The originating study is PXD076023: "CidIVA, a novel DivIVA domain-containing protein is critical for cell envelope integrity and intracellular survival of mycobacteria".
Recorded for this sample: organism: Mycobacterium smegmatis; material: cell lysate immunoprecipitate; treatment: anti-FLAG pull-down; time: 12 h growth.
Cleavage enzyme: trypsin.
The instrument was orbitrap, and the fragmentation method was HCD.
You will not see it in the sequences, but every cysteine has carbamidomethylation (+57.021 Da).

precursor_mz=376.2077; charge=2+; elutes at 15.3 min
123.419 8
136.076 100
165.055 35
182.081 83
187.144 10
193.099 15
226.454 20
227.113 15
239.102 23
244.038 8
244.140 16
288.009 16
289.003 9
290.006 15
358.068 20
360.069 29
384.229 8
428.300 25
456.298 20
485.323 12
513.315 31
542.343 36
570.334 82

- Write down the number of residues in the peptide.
  7 residues.

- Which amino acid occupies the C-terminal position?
  Residue: tyrosine (Y).

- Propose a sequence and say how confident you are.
  RSLGVGY [0.85]

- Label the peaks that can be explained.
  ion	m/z
Y immonium	136.076
y1	182.081
b2-NH3	227.113
y2	239.102
b2	244.140
a5	485.323
b5	513.315
a6	542.343
b6	570.334

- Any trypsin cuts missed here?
  Yes: after R1 (1 in all).